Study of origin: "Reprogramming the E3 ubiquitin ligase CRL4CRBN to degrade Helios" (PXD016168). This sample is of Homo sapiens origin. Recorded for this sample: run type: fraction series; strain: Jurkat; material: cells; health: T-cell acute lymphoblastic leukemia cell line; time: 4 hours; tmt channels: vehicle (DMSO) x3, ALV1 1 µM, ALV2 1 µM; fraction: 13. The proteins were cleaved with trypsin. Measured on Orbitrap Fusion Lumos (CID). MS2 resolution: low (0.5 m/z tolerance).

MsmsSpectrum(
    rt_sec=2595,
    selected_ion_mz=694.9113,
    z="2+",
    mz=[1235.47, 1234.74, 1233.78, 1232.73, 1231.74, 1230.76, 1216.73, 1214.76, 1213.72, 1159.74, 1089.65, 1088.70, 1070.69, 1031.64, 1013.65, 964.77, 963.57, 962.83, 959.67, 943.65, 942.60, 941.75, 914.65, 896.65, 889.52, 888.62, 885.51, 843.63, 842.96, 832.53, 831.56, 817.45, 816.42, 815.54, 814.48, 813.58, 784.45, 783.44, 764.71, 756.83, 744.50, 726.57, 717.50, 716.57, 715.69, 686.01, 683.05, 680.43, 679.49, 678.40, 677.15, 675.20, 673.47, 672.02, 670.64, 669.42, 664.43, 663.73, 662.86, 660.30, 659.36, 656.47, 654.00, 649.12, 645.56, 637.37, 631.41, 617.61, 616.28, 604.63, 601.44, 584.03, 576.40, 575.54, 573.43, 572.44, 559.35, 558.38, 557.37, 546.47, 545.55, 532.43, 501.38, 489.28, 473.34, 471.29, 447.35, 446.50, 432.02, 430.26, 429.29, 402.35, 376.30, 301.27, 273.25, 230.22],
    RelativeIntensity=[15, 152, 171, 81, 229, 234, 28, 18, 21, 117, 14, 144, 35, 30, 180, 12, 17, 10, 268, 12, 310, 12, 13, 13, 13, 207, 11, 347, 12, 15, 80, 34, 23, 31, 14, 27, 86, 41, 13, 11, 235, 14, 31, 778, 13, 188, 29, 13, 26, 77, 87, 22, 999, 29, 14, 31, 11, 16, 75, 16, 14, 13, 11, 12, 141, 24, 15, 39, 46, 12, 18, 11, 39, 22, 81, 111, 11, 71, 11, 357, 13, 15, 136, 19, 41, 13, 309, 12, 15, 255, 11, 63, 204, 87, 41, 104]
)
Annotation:
y1 +K(+229.16)	376.30
y2 +A	447.35
y3 +V	546.47
y4 +V	645.56
y5 +A	716.57
y6 +D	831.56
y7 +G	888.62
y8 +A	959.67
y9 +E	1088.70
b1 +(+229.16)-A	301.27
b2 +E	430.26
b3 +A	501.38
b4 +G	558.38
b5 +D	673.47
b6 +A	744.50
b7 +V	843.63
b8 +V	942.60
b9 +A	1013.65
y6-18	813.58
y9-18	1070.69
a1	273.25
a2	402.35
a3	473.34
a7	815.54
prec-18^2	686.01
b4 isotope	559.35
y5 isotope	717.50
y6-18 isotope	814.48
y6 isotope	832.53
y7 isotope	889.52
b8 isotope	943.65
y9 isotope	1089.65
Proposed sequence: (+229.16)-AEAGDAVVAK(+229.16), highly likely; alternatively (+229.16)-EAAEALGAAK(+229.16), less likely
The fragments do not clearly separate these candidates.
Error: +0.3 ppm
Cleavages seen: 9 of 9